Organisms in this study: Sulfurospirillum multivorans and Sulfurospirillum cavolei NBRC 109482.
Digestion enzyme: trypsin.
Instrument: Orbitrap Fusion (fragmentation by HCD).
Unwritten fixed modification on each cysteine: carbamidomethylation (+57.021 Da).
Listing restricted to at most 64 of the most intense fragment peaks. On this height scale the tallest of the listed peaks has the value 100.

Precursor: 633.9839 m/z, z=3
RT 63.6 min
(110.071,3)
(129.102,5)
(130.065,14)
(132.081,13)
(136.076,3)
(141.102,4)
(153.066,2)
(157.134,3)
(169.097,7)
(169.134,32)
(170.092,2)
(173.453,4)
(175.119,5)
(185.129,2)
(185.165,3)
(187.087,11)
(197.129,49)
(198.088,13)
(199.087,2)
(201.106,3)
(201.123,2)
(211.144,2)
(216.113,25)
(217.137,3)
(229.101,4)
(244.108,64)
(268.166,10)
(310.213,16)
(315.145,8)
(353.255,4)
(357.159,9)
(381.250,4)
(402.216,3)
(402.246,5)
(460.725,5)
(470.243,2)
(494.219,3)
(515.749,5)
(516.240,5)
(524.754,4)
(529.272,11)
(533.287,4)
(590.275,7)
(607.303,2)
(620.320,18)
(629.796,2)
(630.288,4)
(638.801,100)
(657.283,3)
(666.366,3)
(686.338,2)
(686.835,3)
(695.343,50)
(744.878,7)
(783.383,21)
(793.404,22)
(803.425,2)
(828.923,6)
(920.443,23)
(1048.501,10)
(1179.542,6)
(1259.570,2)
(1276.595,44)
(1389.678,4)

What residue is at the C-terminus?
It is arginine (R).

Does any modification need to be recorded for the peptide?
No, there is none to report.

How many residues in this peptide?
A total of 17 residues.

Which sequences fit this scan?
- GWAPVLPMQHYSMGGIR, probability 99%

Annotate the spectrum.
Imm-H: 110.071
Imm-Y: 136.076
int AP-CO: 141.102
int AP: 169.097
int PV-CO: 169.134
y_1: 175.119
int PV: 197.129
int PM-CO: 201.106
int LP: 211.144
a_2: 216.113
int PM: 229.101
b_2: 244.108
int APV: 268.166
int PVL: 310.213
b_3: 315.145
int PMQ: 357.159
int APVL: 381.250
y_4: 402.246
y_8++: 460.725
int LPMQ: 470.243
int PMQH: 494.219
y_9-H2O++: 515.749
y_9-NH3++: 516.240
y_9++: 524.754
y_14+++: 529.272
y_5: 533.287
y_10++: 590.275
y_6: 620.320
y_11-H2O++: 629.796
y_11-NH3++: 630.288
y_11++: 638.801
int PMQHY: 657.283
int PVLPMQ: 666.366
y_12-H2O++: 686.338
y_12-NH3++: 686.835
y_12++: 695.343
y_13++: 744.878
y_7: 783.383
y_14++: 793.404
y_15++: 828.923
y_8: 920.443
y_9: 1048.501
y_10: 1179.542
y_11-NH3: 1259.570
y_11: 1276.595
y_12: 1389.678